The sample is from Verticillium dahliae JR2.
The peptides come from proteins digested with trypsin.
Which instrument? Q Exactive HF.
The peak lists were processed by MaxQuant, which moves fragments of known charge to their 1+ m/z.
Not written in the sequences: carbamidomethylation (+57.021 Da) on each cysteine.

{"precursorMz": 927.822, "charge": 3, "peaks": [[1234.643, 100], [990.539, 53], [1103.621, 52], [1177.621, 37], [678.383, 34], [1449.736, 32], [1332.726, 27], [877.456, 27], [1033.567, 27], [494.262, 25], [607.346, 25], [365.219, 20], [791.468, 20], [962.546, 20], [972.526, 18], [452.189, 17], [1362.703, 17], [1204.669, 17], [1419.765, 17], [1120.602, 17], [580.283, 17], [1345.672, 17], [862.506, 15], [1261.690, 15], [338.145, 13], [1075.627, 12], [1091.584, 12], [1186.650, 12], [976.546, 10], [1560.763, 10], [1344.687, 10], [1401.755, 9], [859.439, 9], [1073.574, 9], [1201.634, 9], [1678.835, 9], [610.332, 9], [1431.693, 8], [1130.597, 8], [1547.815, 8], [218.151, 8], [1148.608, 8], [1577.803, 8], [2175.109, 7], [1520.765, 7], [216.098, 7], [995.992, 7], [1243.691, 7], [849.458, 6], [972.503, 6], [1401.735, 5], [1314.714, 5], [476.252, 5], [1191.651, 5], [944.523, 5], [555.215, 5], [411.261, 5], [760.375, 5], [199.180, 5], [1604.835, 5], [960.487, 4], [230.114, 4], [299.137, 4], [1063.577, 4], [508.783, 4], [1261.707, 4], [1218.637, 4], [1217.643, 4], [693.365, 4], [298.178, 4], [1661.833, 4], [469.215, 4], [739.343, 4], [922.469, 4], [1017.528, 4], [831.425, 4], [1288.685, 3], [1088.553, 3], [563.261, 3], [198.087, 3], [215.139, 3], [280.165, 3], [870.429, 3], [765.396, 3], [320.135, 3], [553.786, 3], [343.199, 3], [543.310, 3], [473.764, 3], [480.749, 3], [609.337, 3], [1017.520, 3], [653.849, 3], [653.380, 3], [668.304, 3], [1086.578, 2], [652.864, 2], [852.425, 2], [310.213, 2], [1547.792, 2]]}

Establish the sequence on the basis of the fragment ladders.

A neutral mass of 2780.444 Da follows from the precursor at m/z 927.822 with charge 3+.

The y series goes from the C-terminus, and its starting value is water plus a proton (19.018):
y2 218.151: +199.133 = a gap that could be A + K
y3 365.219: +147.068 = F
y4 494.262: +129.043 = E
y5 607.346: +113.084 = L/I
y6 678.383: +71.037 = A
y7 791.468: +113.085 = L/I
y8 862.506: +71.038 = A
y9 976.546: +114.040 = N
y10 1033.567: +57.021 = G
y11 1120.602: +87.035 = S
y12 1177.621: +57.019 = G
y13 1234.643: +57.022 = G
y14 1362.703: +128.060 = Q
y15 1449.736: +87.033 = S
y16 1520.765: +71.029 = A
y17 1577.803: +57.038 = G
y18 1678.835: +101.032 = T
Taking the last y ion from MH+ leaves 1102.62 = residues not identified by this step

The b-ion series, read from the N-terminus, with a start of 1.007 (one proton):
b? 338.145: +337.138 = residues not identified by this step
b? 452.189: +114.044 = N
b? 580.283: +128.094 = K
b? 877.456: +297.173 = residues not identified by this step
b? 990.539: +113.083 = L/I
b? 1103.621: +113.082 = L/I
b? 1204.669: +101.048 = T
b? 1261.690: +57.021 = G
b? 1332.726: +71.036 = A
b? 1419.765: +87.039 = S
b? 1547.815: +128.050 = Q
b? 1604.835: +57.020 = G
b? 2175.109: +570.274 = residues not identified by this step

Result: [gap 337.138]NK[gap 297.173]LLTGASQGGSGNALALEF[gap 199.133], incomplete where a mass is shown. L stands for leucine or isoleucine, which have the same mass.

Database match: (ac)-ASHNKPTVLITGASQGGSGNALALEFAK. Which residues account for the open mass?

The gap of 337.138 is (ac)-ASH, calculated 337.139.
The gap of 297.173 is PTV, calculated 297.169.
The gap of 199.133 is AK, calculated 199.132.
Its calculated mass is 2780.446 Da, and the precursor gives 2780.444.

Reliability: 0.99
Peak identities:
ion	m/z
y13	1234.643
b9	990.539
b10	1103.621
y12	1177.621
y6	678.383
y15	1449.736
b13	1332.726
b8	877.456
y10	1033.567
y4	494.262
y5	607.346
y3	365.219
y7	791.468
a9	962.546
b9-H2O	972.526
b4	452.189
y14	1362.703
b11	1204.669
b14	1419.765
y11	1120.602
b5	580.283
y14-NH3	1345.672
y8	862.506
b12	1261.690
b3	338.145
a10	1075.627
b11-H2O	1186.650
y9	976.546
y17-NH3	1560.763
y14-H2O	1344.687
b14-H2O	1401.755
b8-H2O	859.439
y18	1678.835
b15	1547.815
y2	218.151
y17	1577.803
b23	2175.109
y16	1520.765
internal SQ	216.098
b21 2+	995.992
b12-H2O	1243.691
a8	849.458
b13-H2O	1314.714
y4-H2O	476.252
internal PTVL	411.261
b7-H2O	760.375
b16	1604.835
b20 2+	960.487
internal TGA	230.114
internal PTV	298.178
b17 2+	831.425
b5-NH3	563.261
internal SQ-H2O	198.087
internal IT	215.139
internal PTV-H2O	280.165
b3-H2O	320.135
internal ITGA	343.199
b10-H2O 2+	543.310